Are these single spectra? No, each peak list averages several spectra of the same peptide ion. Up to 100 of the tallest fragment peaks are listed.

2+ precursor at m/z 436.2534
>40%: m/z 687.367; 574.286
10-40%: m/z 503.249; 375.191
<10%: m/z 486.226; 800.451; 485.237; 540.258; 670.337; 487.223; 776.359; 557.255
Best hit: ALLAQAER (secure, 99%)
Elemental formula: C37H66N12O12
Backbone bonds with an ion: 5 of 7
Peak annotations: 375.19 = y3, 485.24 = y4-H2O, 486.23 = y4-NH3, 487.22 = y4-NH3 isotope, 503.25 = y4, 557.26 = y5-NH3, 574.29 = y5, 670.34 = y6-NH3, 687.37 = y6, 800.45 = y7

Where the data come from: Species sampled: Zea mays. Peptide fragmentation: CID.